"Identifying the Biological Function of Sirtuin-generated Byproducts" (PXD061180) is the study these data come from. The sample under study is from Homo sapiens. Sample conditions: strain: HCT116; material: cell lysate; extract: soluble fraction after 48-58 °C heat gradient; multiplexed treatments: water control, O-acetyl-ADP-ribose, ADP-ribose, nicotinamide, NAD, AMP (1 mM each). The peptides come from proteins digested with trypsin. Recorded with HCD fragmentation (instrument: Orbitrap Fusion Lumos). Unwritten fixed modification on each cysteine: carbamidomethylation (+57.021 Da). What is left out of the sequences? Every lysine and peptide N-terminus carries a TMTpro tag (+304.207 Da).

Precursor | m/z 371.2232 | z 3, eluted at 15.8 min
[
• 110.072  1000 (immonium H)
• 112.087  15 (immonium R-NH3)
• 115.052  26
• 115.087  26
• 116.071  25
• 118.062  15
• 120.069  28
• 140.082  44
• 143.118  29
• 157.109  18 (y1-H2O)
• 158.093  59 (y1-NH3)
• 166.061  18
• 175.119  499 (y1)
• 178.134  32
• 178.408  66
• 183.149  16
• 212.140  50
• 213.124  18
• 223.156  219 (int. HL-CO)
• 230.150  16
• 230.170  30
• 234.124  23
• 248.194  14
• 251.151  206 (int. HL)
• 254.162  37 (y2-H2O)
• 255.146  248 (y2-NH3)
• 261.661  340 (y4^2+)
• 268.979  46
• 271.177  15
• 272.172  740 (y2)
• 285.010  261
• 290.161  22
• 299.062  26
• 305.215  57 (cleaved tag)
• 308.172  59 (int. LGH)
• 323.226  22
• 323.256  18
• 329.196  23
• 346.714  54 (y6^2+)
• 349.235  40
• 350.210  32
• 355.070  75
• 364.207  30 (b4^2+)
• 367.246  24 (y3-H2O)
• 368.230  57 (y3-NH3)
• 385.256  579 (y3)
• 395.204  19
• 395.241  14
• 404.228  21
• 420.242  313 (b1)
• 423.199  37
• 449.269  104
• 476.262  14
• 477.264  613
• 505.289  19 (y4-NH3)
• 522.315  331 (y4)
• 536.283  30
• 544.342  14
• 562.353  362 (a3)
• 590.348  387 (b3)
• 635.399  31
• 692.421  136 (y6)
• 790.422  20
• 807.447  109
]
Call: DLGHLPR (65%); DGLLHPR (5%)
Neutral mass: 1110.648 Da